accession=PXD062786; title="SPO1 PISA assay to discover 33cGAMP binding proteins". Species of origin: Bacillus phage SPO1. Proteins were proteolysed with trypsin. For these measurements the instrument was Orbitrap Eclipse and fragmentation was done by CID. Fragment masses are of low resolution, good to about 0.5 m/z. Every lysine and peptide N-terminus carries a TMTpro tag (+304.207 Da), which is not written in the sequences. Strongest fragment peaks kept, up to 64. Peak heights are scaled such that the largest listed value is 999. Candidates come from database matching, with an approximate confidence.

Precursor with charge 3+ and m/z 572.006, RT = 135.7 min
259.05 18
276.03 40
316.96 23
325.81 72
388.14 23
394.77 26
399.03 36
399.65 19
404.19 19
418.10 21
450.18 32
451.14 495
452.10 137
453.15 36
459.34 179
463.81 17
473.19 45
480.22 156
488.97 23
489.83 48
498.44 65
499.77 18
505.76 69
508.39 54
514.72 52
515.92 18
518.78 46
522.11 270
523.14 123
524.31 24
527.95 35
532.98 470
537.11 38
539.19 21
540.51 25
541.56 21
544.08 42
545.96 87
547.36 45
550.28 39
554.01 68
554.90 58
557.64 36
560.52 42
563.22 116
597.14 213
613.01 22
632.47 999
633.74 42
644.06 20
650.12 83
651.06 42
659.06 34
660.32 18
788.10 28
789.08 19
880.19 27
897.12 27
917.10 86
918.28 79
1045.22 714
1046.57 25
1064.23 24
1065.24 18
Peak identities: y1 +K (451.14); y2 +A (522.11); y3 +Q (650.12); b3 +VAA (545.96); b4 +I (659.06); b5 +E (788.10); b6 +E (917.10); b6++ (459.34); b7 +F (1064.23); b7++ (532.98); b8++ +Q (597.14); b9++ +A (632.47); y1 M+1 (452.10); y2 M+1 (523.14); y3 M+1 (651.06); b7 M+1 (1065.24)
Top hit: VAAIEEFQAK 0.99
Explained intensity: 56%
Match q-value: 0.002
Species: Bacillus phage
Order not shown by the fragments: V1-A3